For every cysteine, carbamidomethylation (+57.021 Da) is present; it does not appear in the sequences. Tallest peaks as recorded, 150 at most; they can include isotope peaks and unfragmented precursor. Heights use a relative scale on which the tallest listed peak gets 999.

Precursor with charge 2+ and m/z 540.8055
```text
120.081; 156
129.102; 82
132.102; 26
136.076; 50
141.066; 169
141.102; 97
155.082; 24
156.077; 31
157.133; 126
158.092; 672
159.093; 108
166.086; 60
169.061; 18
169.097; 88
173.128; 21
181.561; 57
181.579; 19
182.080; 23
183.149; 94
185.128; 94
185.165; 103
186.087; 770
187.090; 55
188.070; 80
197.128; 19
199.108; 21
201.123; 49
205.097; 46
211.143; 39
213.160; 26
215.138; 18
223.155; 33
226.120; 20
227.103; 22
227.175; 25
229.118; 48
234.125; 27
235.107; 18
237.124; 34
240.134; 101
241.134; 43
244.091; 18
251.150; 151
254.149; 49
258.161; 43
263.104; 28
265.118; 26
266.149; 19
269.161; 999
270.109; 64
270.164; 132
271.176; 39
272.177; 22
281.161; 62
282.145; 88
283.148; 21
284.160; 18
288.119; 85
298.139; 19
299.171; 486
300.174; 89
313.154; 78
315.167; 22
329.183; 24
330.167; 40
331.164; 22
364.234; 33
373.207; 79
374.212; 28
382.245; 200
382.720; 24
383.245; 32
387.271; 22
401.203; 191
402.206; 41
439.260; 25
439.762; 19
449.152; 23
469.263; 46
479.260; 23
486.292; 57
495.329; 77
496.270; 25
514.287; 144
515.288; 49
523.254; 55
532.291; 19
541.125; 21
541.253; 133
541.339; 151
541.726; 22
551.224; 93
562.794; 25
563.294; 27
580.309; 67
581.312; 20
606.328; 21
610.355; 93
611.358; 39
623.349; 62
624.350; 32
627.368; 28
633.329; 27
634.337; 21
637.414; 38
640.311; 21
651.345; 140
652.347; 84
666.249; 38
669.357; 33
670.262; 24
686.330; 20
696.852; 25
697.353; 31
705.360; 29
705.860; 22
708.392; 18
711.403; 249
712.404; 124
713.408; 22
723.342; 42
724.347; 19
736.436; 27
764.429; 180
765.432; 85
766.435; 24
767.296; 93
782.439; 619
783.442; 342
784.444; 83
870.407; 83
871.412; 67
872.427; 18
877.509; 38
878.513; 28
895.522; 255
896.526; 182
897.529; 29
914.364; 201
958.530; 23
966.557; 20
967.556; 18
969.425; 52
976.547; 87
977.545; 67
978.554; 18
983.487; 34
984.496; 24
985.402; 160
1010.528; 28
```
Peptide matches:
#1 NAIATDIIHL (secure)
Mods: none | Theoretical neutral mass: 1079.5975 Da | Share of listed intensity explained: 59% | Backbone bonds with an ion: 9 of 9 | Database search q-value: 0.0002 | Organism: Homo sapiens | Measured neutral mass: 1079.596 Da | Residues whose order the peaks leave open: none
Peak identities:
- 132.102: y1
- 157.133: internal AI-28
- 158.092: a2
- 169.061: b2-17
- 185.128: internal AI
- 186.087: b2
- 187.090: b2 iso1
- 201.123: internal DI-28
- 227.175: internal II
- 229.118: internal DI
- 251.150: y2-18
- 269.161: y2
- 270.109: internal ATD-18
- 270.164: y2 iso1
- 271.176: a3
- 281.161: b3-18
- 282.145: b3-17
- 283.148: b3-17 iso1
- 288.119: internal ATD
- 299.171: b3
- 300.174: b3 iso1
- 330.167: internal TDI
- 364.234: y3-18
- 382.245: y3
- 382.720: y7-18^2+
- 383.245: y3 iso1
- 401.203: internal IATD
- 402.206: internal IATD iso1
- 439.260: y8-18^2+
- 439.762: y8-18^2+ iso1
- 479.260: internal DIIH
- 495.329: y4
- 532.291: p-17^2+
- 610.355: y5
- 611.358: y5 iso1
- 711.403: y6
- 712.404: y6 iso1
- 713.408: y6 iso2
- 764.429: y7-18
- 765.432: y7-18 iso1
- 766.435: y7-18 iso2
- 782.439: y7
- 783.442: y7 iso1
- 784.444: y7 iso2
- 877.509: y8-18
- 878.513: y8-18 iso1
- 895.522: y8
- 896.526: y8 iso1
- 897.529: y8 iso2
- 966.557: y9
- 967.556: y9 iso1

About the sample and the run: Organism: Homo sapiens. Protein cleavage by chymotrypsin. Instrument used: Orbitrap Eclipse. Fragmentation used: HCD.